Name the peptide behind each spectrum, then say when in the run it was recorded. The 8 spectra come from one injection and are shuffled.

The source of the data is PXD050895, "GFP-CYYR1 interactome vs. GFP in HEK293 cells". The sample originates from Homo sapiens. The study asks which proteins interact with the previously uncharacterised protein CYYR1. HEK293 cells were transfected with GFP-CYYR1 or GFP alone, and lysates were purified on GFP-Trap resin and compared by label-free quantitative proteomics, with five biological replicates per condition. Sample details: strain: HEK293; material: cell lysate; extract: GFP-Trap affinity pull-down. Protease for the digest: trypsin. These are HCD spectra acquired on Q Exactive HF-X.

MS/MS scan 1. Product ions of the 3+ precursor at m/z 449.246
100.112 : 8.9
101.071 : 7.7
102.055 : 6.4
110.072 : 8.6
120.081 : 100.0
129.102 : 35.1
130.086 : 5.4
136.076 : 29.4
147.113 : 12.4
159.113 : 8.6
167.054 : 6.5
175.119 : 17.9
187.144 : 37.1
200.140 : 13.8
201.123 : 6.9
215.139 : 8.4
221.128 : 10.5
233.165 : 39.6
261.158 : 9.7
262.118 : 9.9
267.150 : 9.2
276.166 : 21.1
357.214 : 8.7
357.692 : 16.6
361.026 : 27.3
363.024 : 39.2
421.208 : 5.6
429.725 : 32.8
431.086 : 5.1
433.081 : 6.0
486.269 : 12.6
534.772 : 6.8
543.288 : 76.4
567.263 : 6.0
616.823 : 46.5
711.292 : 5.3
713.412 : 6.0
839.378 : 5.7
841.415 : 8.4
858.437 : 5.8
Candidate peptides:
* LFNIPAERETR - 99%
Assigned peaks:
- 102.055: imm(E)
- 120.081: imm(F)
- 175.119: y1
- 233.165: a2
- 261.158: b2
- 262.118: int. FN
- 276.166: y2
- 421.208: y7-NH3++
- 429.725: y7++
- 486.269: y8++
- 534.772: y9-NH3++
- 543.288: y9++
- 616.823: y10++
- 841.415: y7-NH3
- 858.437: y7
RT: 43.1 min

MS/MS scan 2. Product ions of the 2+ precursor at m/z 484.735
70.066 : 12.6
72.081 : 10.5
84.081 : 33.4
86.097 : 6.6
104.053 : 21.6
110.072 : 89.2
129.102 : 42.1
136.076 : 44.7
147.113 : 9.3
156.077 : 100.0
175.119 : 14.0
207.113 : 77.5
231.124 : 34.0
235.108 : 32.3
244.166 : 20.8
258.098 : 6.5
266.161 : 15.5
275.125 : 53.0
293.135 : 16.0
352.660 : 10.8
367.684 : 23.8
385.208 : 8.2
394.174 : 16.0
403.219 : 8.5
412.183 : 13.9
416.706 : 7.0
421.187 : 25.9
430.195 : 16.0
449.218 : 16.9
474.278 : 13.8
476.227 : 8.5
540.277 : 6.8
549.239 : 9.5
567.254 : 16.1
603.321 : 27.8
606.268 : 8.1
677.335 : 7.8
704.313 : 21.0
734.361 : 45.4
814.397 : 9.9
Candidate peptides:
* AYMENGRK - 99%
Assigned peaks:
- 84.081: imm(K-NH3)
- 104.053: imm(M)
- 129.102: y1-H2O
- 136.076: imm(Y)
- 147.113: y1
- 207.113: a2
- 235.108: b2
- 367.684: y6++
- 449.218: y7++
- 474.278: y4
- 603.321: y5
- 734.361: y6
RT: 15.6 min

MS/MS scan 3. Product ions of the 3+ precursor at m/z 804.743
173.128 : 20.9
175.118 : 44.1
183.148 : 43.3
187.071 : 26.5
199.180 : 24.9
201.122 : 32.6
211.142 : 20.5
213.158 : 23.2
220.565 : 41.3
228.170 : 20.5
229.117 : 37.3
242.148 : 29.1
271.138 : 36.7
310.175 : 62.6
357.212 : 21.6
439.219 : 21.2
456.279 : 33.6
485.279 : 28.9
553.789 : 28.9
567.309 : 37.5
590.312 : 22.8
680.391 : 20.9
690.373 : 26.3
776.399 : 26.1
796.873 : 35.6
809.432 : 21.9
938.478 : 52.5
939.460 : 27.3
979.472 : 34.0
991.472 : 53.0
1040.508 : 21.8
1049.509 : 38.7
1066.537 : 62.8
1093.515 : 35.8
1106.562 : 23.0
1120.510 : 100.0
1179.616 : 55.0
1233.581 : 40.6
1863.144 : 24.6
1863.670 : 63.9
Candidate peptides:
* KVEVYADADEILQEEIKEYK - 99%
Assigned peaks:
- 187.071: int. AD
- 201.122: int. VE-CO
- 211.142: b2-NH3
- 228.170: b2
- 229.117: int. VE
- 242.148: int. LQ
- 310.175: y2
- 357.212: b3
- 439.219: y3
- 456.279: b4
- 567.309: y4
- 590.312: y9++
- 680.391: y5
- 690.373: b6
- 809.432: y6
- 938.478: y7
- 991.472: b9
- 1049.509: y8-NH3
- 1066.537: y8
- 1120.510: b10
- 1179.616: y9
- 1233.581: b11
RT: 71.4 min

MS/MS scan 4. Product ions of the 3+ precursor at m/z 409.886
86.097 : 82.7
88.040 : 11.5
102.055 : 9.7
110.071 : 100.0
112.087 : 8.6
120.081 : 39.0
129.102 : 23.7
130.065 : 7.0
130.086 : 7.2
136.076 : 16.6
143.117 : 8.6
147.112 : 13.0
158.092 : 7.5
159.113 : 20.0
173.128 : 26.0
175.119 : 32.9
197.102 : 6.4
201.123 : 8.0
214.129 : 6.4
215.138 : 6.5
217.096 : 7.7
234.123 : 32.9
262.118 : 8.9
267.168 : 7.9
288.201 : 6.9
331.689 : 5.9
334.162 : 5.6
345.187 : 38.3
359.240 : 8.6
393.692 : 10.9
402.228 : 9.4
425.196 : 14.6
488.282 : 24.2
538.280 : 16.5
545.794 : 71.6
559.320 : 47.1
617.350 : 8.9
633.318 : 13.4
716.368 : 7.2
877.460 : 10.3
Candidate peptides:
* HGRPLELFCR - 99%
Assigned peaks:
- 86.097: imm(L/I)
- 102.055: imm(E)
- 110.071: imm(H)
- 112.087: imm(R-NH3)
- 120.081: imm(F)
- 158.092: y1-NH3
- 175.119: y1
- 214.129: int. GR
- 334.162: y5++
- 402.228: b7++
- 425.196: y3
- 538.280: y4
- 545.794: y9++
- 877.460: y7
RT: 37.6 min

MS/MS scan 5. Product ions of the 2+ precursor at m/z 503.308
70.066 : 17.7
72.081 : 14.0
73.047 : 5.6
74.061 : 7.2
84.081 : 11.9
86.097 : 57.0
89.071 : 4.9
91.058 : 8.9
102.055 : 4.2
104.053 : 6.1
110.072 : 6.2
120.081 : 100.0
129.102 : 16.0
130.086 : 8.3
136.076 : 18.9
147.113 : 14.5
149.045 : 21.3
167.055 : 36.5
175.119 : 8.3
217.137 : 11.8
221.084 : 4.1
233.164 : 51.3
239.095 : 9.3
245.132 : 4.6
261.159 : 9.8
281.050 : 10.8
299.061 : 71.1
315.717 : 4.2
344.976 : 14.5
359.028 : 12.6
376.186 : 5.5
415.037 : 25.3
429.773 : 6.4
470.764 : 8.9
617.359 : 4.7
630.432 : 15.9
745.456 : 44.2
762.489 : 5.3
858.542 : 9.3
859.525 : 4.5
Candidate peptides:
* FLDIRLTK - 99%
Assigned peaks:
- 74.061: imm(T)
- 84.081: imm(K-NH3)
- 86.097: imm(L/I)
- 120.081: imm(F)
- 129.102: y1-H2O
- 130.086: y1-NH3
- 147.113: y1
- 233.164: a2
- 261.159: b2
- 315.717: y5++
- 376.186: b3
- 429.773: y7++
- 630.432: y5
- 745.456: y6
- 858.542: y7
RT: 52.3 min

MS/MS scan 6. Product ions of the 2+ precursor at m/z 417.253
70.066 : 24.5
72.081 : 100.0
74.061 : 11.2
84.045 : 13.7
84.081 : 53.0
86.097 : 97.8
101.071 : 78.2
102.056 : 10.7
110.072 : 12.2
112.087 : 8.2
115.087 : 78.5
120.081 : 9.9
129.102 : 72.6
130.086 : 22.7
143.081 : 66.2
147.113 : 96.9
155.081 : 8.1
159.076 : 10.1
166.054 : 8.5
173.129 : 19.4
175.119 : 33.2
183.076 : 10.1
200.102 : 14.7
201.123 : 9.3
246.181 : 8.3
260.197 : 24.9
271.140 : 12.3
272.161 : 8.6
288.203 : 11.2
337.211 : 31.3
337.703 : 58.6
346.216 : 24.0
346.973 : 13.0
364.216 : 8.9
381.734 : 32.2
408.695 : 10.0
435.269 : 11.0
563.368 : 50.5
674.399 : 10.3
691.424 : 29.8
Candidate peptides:
* AAQFLRK - 95%
Assigned peaks:
- 84.045: imm(Q-NH3)
- 84.081: imm(K-NH3)
- 86.097: imm(L/I)
- 101.071: imm(Q)
- 112.087: imm(R-NH3)
- 115.087: a2
- 120.081: imm(F)
- 129.102: y1-H2O
- 130.086: y1-NH3
- 143.081: b2
- 147.113: y1
- 200.102: int. AQ
- 271.140: b3
- 337.703: y5-NH3++
- 346.216: y5++
- 381.734: y6++
- 563.368: y4
- 674.399: y5-NH3
- 691.424: y5
RT: 21.4 min

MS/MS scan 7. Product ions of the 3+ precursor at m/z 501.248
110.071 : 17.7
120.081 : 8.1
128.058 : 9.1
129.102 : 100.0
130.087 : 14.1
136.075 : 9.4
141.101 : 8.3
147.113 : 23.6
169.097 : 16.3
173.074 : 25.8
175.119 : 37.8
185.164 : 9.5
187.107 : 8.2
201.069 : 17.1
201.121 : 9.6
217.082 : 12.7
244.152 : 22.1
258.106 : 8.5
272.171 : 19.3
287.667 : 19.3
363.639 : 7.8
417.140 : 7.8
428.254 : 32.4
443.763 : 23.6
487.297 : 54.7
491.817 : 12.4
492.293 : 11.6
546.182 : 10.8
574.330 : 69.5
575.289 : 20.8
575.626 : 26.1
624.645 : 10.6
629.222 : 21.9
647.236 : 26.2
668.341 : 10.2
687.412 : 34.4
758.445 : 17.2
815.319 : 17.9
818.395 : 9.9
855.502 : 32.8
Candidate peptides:
* PCSEETPAISPSKR - 99%
Assigned peaks:
- 141.101: int. PA-CO
- 169.097: int. PA
- 173.074: a2
- 175.119: y1
- 201.069: b2
- 201.121: int. IS
- 217.082: int. SE
- 244.152: y4++
- 287.667: y5++
- 417.140: b4
- 428.254: y8++
- 487.297: y4
- 546.182: b5
- 574.330: y5
- 629.222: b6-H2O
- 647.236: b6
- 687.412: y6
- 758.445: y7
- 815.319: b8
- 855.502: y8
RT: 26.4 min

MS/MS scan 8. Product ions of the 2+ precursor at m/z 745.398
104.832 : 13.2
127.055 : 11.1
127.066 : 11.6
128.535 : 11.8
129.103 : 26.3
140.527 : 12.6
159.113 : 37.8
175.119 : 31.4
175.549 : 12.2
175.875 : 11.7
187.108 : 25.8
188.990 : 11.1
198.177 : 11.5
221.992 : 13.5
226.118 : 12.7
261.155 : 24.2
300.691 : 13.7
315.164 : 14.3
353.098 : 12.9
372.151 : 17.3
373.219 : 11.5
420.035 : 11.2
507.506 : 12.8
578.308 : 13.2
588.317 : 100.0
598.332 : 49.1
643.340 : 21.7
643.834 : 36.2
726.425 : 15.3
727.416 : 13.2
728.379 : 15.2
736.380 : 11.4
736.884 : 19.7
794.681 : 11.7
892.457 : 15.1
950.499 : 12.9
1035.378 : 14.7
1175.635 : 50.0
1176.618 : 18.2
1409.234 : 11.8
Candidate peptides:
* SVQPQSHKPQPTR - 99%
Assigned peaks:
- 159.113: a2
- 175.119: y1
- 187.108: b2
- 226.118: int. QP
- 315.164: b3
- 373.219: y3
- 578.308: int. PQSHK
- 588.317: y10++
- 598.332: y5
- 643.340: y11-H2O++
- 643.834: y11-NH3++
- 726.425: y6
- 736.380: precursor-H2O++
- 736.884: precursor-NH3++
- 892.457: b8
- 1175.635: y10
RT: 15.4 min